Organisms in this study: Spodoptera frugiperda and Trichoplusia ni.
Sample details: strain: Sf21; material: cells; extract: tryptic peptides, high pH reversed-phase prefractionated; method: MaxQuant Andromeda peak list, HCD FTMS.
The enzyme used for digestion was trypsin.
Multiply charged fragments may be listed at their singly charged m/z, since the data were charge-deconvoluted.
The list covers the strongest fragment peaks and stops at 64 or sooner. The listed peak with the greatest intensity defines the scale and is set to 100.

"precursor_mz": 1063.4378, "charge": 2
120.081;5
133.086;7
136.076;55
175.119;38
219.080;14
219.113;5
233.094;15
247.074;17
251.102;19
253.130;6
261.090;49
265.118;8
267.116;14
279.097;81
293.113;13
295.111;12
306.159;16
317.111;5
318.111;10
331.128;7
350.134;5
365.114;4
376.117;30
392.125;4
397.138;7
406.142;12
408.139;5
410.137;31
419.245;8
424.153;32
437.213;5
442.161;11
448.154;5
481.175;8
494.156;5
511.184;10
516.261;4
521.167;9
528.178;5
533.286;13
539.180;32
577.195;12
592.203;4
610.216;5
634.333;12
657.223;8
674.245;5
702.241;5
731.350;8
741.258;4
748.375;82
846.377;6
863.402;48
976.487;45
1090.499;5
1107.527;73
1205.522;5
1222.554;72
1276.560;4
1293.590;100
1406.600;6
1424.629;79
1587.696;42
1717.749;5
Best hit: YDMEYMADMLDNTNLMR
Confidence: very strong
Chemical formula: C88H136N22O31S4
Cleavages seen: 15 of 16
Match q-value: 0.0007
Precursor neutral mass: 2124.861 Da
Residues the ladder does not order: Y1-D2
Explained peaks: 175.119 y1, 306.159 y2, 419.245 y3, 533.286 y4, 634.333 y5, 748.375 y6, 863.402 y7, 976.487 y8, 1107.527 y9, 1222.554 y10, 1293.590 y11, 1424.629 y12, 1587.696 y13, 279.097 b2, 410.137 b3, 539.180 b4, 702.241 b5, 516.261 y4-NH3, 731.350 y6-NH3, 846.377 y7-NH3, 1090.499 y9-NH3, 1205.522 y10-NH3, 1276.560 y11-NH3, 261.090 b2-H2O, 392.125 b3-H2O, 521.167 b4-H2O, 251.102 a2, 511.184 a4, 674.245 a5, 219.080 int. DM-CO, 247.074 int. DM, 265.118 int. EY-CO, 267.116 int. YM-CO, 293.113 int. EY, 295.111 int. YM, 318.111 int. MAD, 331.128 int. DNT, 376.117 int. DME, 406.142 int. MEY-H2O, 424.153 int. MEY, 481.175 int. YMAD, 136.076 Imm-Y